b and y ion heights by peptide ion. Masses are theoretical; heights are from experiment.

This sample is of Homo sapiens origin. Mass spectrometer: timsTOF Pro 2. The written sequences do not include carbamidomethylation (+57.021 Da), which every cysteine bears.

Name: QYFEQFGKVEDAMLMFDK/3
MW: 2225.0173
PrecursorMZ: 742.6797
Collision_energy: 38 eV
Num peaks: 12
409.208 59 y3+
540.249 45 y4+
599.778 46 y10++
653.333 24 y5+
696.299 41 b5+
765.870 79 y13++
843.367 25 b6+
855.410 100 y7+
894.421 30 y15++
967.955 43 y16++
970.437 27 y8+
1099.480 24 y9+

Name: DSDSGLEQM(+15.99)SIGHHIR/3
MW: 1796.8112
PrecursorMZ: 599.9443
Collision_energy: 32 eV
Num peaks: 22
288.203 44 y2+
318.093 54 b3+
405.125 31 b4+
410.233 75 y7++
425.262 71 y3+
462.147 36 b5+
483.751 54 y8++
547.780 71 y9++
562.321 61 y4+
575.231 45 b6+
612.301 100 y10++
619.342 81 y5+
668.843 89 y11++
697.354 70 y12++
704.273 38 b7+
732.426 38 y6+
740.870 90 y13++
798.383 40 y14++
819.458 68 y7+
966.494 45 y8+
1094.552 42 y9+
1223.595 26 y10+

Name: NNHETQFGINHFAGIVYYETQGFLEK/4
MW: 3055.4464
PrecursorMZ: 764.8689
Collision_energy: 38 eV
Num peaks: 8
536.308 60 y4+
646.792 68 b11++
721.388 38 y6+
784.355 81 b14++
822.436 41 y7+
840.898 83 b15++
890.432 100 b16++
1114.542 71 y9+

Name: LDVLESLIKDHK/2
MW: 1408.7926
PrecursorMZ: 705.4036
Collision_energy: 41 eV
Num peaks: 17
229.118 28 b2+
284.172 30 y2+
328.187 29 b3+
399.199 35 y3+
441.271 41 b4+
527.294 100 y4+
640.378 52 y5+
657.345 27 b6+
753.462 32 y6+
840.494 52 y7+
883.513 30 b8+
969.536 56 y8+
1082.620 22 y9+
1126.635 23 b10+
1181.689 24 y10+
1263.694 17 b11+
1296.716 20 y11+

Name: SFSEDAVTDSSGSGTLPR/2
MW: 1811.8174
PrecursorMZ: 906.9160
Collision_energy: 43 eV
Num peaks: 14
272.172 92 y2+
486.303 80 y4+
630.357 100 y6+
637.246 66 b6+
687.378 100 y7+
736.315 78 b7+
774.410 44 y8+
837.362 70 b8+
861.442 86 y9+
976.469 68 y10+
1077.517 76 y11+
1176.585 12 y12+
1247.623 58 y13+
1362.650 32 y14+

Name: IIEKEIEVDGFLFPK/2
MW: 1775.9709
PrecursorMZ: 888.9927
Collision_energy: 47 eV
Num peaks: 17
244.166 44 y2+
391.234 51 y3+
484.313 32 b4+
504.318 20 y4+
613.356 100 b5+
708.408 26 y6+
726.440 31 b6+
823.435 16 y7+
855.482 55 b7+
922.503 27 y8+
954.551 30 b8+
1051.546 21 y9+
1126.599 11 b10+
1164.630 25 y10+
1273.667 39 b11+
1293.672 22 y11+
1533.820 28 b13+

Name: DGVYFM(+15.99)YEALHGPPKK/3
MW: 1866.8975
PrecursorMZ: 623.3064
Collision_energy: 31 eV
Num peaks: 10
272.124 82 b3+
526.335 75 y5+
570.314 79 y10++
643.832 58 y11++
663.394 62 y6+
717.366 100 y12++
798.898 69 y13++
847.515 87 y8+
848.432 38 y14++
1286.656 47 y11+

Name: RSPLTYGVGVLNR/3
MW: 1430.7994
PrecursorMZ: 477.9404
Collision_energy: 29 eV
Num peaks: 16
289.162 21 y2+
329.206 26 y6++
388.208 33 b7++
402.246 36 y3+
454.277 45 b4+
501.314 20 y4+
555.325 86 b5+
558.336 100 y5+
638.356 11 y12++
657.404 31 y6+
714.426 36 y7+
718.388 26 b6+
775.410 52 b7+
874.478 17 b8+
877.489 53 y8+
931.500 37 b9+

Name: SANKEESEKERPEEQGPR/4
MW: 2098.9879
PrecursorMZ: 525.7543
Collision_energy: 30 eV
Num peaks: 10
530.257 70 b5+
549.270 74 y9++
613.318 37 y10++
715.337 66 y6+
721.355 97 y12++
746.332 10 b7+
785.876 70 y13++
850.398 93 y14++
914.919 100 b16++
971.467 77 y16++

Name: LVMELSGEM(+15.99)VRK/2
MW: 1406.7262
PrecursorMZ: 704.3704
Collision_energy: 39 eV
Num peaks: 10
402.282 62 y3+
473.243 57 b4+
586.327 51 b5+
673.359 60 b6+
678.360 100 y5+
735.382 88 y6+
822.414 40 y7+
935.498 46 y8+
1064.541 34 y9+
1195.581 52 y10+

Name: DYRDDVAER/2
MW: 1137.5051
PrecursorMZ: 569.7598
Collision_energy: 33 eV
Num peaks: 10
375.199 40 y3+
474.267 68 y4+
550.226 100 b4+
589.294 66 y5+
665.253 48 b5+
704.321 65 y6+
764.321 49 b6+
835.358 59 b7+
860.422 83 y7+
964.401 90 b8+

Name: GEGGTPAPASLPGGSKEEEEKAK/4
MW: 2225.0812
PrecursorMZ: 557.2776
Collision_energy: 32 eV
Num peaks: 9
570.252 48 b7+
596.296 23 y11++
644.823 100 y12++
744.881 15 y14++
828.926 84 y16++
1077.542 10 y9+
1134.564 26 y10+
1191.585 30 y11+
1288.638 27 y12+

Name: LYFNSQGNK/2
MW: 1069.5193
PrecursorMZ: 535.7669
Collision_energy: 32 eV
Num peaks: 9
261.156 75 y2+
277.155 51 b2+
318.177 34 y3+
446.236 10 y4+
533.268 27 y5+
538.266 21 b4+
647.311 100 y6+
794.379 82 y7+
957.442 4 y8+